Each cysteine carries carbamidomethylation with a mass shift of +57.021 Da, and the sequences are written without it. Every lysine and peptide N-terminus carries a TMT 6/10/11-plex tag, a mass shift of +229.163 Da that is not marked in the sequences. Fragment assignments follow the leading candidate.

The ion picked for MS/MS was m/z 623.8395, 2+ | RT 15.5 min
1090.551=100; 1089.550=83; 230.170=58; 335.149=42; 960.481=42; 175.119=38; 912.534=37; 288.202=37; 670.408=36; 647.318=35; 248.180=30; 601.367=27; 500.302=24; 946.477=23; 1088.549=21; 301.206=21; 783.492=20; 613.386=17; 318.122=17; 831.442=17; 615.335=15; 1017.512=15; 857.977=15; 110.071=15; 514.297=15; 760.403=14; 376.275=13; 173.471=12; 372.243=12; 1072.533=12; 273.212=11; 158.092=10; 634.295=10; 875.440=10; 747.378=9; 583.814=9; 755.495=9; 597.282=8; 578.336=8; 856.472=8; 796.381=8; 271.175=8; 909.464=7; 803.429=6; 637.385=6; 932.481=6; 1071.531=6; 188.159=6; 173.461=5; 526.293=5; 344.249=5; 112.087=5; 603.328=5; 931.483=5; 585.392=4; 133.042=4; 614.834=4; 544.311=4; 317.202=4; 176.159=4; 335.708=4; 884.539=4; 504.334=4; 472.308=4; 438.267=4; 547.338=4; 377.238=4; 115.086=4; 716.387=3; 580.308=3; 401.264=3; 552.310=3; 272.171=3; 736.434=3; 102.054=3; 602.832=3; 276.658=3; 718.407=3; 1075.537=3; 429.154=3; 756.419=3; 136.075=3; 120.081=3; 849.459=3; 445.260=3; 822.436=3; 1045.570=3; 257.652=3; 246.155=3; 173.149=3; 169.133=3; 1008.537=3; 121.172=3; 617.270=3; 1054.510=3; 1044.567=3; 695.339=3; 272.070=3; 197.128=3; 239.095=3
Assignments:
102.05,imm(E)
112.09,imm(R-NH3)
133.04,imm(C(cam))
158.09,y1-NH3+
175.12,y1+
230.17,cleaved tag
273.21,a1+
301.21,b1+
318.12,y2-NH3+
335.15,y2+
344.25,a2+
372.24,b2+
472.31,a3+
500.30,b3+
585.39,a4+
613.39,b4+
614.83,precursor-H2O++
617.27,y5-NH3+
634.30,y5+
670.41,b5+
747.38,y6+
755.50,a6+
783.49,b6+
875.44,y7+
884.54,a7+
912.53,b7+
946.48,y8+
Candidate peptides:
- AAQLGLECR | 0.99
Modifications: only the fixed ones; Molecular formula: C49[13C]4H92N15[15N]O16S; Error: -4.6 ppm; Matched intensity: 37%; Backbone bonds with an ion: 8 of 8; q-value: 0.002; Species: Chaetomium thermophilum; Observed mass: 1245.664 Da

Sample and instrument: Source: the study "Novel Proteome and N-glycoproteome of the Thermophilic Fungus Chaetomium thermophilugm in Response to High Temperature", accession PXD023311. The sample analysed here came from Thermochaetoides thermophila. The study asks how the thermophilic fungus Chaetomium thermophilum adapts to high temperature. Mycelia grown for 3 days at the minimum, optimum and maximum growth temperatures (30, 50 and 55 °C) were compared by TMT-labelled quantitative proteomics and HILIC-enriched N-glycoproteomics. Conditions of this sample: strain: CGMCC 3.17990; material: mycelium; medium: CCM medium; time: 3 days growth; temperature: 30, 50 and 55 °C mixed in one TMT set; fraction: 6. For digestion, trypsin was used. Data were collected with HCD fragmentation on Q Exactive Plus.